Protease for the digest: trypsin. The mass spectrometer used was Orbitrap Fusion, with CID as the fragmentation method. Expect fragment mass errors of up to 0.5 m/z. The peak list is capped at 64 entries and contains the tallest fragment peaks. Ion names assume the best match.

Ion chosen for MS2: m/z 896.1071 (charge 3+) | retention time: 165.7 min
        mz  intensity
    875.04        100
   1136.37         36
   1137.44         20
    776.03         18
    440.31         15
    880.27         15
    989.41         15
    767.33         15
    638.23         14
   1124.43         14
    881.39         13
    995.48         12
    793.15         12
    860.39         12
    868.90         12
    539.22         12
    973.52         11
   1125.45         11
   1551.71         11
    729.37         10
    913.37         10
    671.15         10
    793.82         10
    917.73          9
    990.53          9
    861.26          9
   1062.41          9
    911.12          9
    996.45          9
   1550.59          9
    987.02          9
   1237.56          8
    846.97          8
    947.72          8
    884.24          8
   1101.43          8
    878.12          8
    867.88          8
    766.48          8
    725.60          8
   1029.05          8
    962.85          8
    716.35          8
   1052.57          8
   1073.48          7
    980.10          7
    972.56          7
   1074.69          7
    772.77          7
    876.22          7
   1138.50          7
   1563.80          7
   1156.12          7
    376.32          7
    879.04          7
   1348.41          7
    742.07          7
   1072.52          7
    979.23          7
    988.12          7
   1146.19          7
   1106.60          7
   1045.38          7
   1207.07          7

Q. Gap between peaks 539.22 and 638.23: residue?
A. Subtraction gives 99.01, which matches the residue mass of valine (V) (99.07).

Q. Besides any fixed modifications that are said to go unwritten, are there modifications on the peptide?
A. Yes (a TMT 6/10/11-plex tag on the N-terminus and oxidation on M7).

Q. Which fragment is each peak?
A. 440.31 y3 +QHR | 539.22 y4 +V | 638.23 y5 +V | 767.33 y6 +E | 995.48 y8 +DL | 1124.43 y9 +E | 1237.56 y10 +L | 1550.59 y13 +PDT | 776.03 y13(2+) | 979.23 y16(2+) +MEM(ox) | 729.37 b4 | 860.39 b5 +M | 989.41 b6 +E | 1348.41 b9 +M(ox)PD | 1106.60 y9-H2O | 716.35 b10-H2O(2+) | 772.77 b11-H2O(2+) | 1136.37 b7 or y19(2+) | 990.53 b6 isotope | 996.45 y8 isotope | 1125.45 y9 isotope

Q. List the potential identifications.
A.
#1 (tmt)-WLAEMEM(ox)PDTLEDLEVVQHR - 95%

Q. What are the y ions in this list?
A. y3, y4, y5, y6, y8, y9, y10, y13 and y16.